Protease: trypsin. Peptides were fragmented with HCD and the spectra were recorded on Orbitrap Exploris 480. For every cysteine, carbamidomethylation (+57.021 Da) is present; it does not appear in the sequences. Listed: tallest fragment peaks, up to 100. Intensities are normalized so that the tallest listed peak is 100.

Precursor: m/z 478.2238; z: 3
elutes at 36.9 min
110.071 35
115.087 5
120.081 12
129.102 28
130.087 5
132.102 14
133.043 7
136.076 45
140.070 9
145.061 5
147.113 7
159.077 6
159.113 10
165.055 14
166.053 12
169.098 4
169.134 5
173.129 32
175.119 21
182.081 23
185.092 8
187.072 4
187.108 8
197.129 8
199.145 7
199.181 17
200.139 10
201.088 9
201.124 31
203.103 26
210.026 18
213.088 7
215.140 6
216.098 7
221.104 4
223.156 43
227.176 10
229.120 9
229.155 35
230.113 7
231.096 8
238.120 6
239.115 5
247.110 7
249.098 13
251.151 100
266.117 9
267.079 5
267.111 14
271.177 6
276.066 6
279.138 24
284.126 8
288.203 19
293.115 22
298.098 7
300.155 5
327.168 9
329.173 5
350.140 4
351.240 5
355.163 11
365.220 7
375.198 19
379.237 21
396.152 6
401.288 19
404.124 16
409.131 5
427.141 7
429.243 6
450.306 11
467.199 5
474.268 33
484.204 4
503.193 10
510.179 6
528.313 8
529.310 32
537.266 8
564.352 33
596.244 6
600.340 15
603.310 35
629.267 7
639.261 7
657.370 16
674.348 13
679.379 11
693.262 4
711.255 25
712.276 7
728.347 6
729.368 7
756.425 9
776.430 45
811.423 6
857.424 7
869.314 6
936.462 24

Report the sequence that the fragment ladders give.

Precursor m/z = 478.2238, charge = 3+, neutral mass = 1431.650 Da.

Reading the y ions from the C-terminus, with water plus a proton (19.018) as the start:
y1 175.119: +156.101 = R
y2 288.203: +113.084 = L/I
y3 401.288: +113.085 = L/I
y4 564.352: +163.064 = Y
y5 679.379: +115.027 = D
y6 776.430: +97.051 = P
y7 936.462: +160.032 = C(+57.02)
MH+ - last y ion: 496.19 = an unresolved gap

b fragments, read from the N-terminus, starting with one proton (1.007):
b2 231.096: +230.089 = maybe E + T; order not shown
b? 869.314: +638.218 = an unresolved gap

Given the precursor mass, the b ion at 231.096 and the y ion at 936.462 break bonds that are 266.11 apart: maybe E + H; order not shown

Result: [230.089 Da][266.11 Da]CPDYLLR, incomplete where a mass is shown. L stands for leucine or isoleucine, which have the same mass.

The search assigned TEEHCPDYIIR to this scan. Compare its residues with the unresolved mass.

230.089 = TE (calculated 230.090)
266.11 = EH (calculated 266.102)
Peptide mass: 1431.645 Da (calculated).

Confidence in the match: 99%
Peak assignments: immonium H 110.071; immonium C(cam) 133.043; immonium Y 136.076; y1 175.119; a2 203.103; b2-18 213.088; b2 231.096; y2-17 271.177; y2 288.203; int EEH 396.152; y3 401.288; int EHC-18 409.131; int EHC 427.141; int HCPD 510.179; y8^2+ 537.266; y4 564.352; y5 679.379; y6 776.430; b7 869.314; y7 936.462